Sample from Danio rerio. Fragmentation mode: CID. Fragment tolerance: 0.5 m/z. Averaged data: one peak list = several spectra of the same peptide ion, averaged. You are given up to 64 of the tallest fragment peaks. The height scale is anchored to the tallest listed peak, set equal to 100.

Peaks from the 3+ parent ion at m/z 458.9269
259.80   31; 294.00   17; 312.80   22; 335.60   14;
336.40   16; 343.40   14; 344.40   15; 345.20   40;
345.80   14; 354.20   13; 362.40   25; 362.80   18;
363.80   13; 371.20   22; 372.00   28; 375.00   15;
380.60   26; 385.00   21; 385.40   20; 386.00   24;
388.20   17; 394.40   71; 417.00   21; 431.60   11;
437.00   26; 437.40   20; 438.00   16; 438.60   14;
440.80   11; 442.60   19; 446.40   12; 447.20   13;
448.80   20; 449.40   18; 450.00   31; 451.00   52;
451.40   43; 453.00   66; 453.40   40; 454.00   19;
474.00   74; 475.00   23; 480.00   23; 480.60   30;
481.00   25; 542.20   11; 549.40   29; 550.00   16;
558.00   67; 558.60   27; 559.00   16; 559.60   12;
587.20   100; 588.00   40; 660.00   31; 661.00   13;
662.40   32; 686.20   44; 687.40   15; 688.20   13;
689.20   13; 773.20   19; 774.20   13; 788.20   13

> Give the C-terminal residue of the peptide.
The residue is lysine (K).

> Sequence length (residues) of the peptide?
Number of residues: 12.

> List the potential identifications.
KPTTNM(ox)VLVDIK
Estimated confidence: 0.98

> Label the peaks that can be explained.
* 587.20 = y5+
* 474.00 = y4+
* 394.40 = b7++
* 558.00 = b10++
* 453.00 = parent-H2O+++
* 451.00 = b8++
* 686.20 = y6+
* 345.20 = b6++
* 259.80 = y2+
* 475.00 = y4+ iso1
* 417.00 = y7++
* 375.00 = y3+
* 788.20 = b7+
* 542.20 = b5+